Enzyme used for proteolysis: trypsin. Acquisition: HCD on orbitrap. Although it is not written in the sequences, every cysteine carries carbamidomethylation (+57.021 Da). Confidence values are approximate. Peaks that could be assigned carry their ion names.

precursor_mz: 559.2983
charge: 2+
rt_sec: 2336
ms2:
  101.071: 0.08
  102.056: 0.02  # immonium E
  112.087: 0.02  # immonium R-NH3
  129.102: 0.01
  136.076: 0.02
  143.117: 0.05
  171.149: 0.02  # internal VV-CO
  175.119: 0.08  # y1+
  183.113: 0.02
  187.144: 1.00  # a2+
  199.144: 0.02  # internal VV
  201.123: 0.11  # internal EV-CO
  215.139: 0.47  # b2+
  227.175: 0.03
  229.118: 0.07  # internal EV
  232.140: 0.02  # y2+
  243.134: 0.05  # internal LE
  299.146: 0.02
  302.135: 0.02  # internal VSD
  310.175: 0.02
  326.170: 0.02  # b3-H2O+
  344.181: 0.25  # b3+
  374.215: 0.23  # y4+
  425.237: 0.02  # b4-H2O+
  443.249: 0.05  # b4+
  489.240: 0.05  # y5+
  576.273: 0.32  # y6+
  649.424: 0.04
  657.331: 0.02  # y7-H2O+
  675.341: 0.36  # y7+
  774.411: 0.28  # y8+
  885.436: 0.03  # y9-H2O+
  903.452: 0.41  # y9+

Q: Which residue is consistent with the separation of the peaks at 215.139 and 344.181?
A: The gap comes to 129.042. The residue that fits is glutamate (E), residue mass 129.043.

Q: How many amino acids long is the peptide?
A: The peptide has 11 residues.

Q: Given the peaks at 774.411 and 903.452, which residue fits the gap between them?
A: The residue matching the gap of 129.041 is glutamate (E), residue mass 129.043.

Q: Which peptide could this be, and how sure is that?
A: TLEVVSDAAGR (confidence 0.99)

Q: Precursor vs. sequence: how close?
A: Theory gives m/z 559.2960; the error is then +4.1 ppm.

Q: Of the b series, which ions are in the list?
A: b2, b3 and b4.

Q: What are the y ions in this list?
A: y1, y2, y4, y5, y6, y7, y8 and y9.

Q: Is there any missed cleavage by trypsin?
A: None were missed.